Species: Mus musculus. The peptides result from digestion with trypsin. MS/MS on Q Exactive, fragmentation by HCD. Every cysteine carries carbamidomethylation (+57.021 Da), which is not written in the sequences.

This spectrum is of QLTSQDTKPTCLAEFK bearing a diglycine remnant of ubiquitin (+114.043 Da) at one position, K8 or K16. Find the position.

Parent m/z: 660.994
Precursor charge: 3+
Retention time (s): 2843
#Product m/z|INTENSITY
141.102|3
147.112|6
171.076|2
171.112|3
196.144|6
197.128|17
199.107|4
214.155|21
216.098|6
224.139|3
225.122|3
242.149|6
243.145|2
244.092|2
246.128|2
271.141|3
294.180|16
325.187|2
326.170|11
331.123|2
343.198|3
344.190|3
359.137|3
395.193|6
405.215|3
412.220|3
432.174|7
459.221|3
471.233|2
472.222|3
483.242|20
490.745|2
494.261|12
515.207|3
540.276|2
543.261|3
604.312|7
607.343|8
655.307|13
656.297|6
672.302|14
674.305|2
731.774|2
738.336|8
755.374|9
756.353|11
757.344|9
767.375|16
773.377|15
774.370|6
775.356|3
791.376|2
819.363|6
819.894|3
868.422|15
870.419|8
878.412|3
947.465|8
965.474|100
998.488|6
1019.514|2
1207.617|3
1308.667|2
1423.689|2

Position of the modification: K8. Written out: QLTSQDTK[GG]PTCLAEFK. There is a fit between y2 at 294.180, y8++ at 483.242 and y8 at 965.474 and K8, and none between y2 at 294.180, y8++ at 483.242 and y8 at 965.474 and K16.

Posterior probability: 0.99
Ions assigned: 965.474 y8, 214.155 a2, 483.242 y8++, 294.180 y2, 767.375 y6, 868.422 y7, 672.302 internal-PTCLAE, 494.261 y4, 756.353 b7-H2O, 326.170 b3-NH3, 757.344 b7-NH3, 870.419 y14++, 947.465 y8-H2O, 607.343 y5, 432.174 internal-TSQD, 604.312 y9++, 656.297 b6-NH3, 242.149 b2, 774.370 b7, 216.098 internal-SQ, 147.112 y1, 998.488 b8-H2O, 199.107 internal-PT, 171.112 internal-PT-CO, 472.222 internal-PTCL, 459.221 internal-DTK[GG], 1207.617 y9, 359.137 internal-PTC, 344.190 internal-TK[GG], 343.198 b3, 405.215 y3-H2O, 819.894 y13++, 543.261 internal-PTCLA, 224.139 b2-H2O, 412.220 b4-H2O, 225.122 b2-NH3, 325.187 b3-H2O, 1308.667 y10, 540.276 b5-H2O, 1423.689 y11, 244.092 internal-QD, 331.123 internal-SQD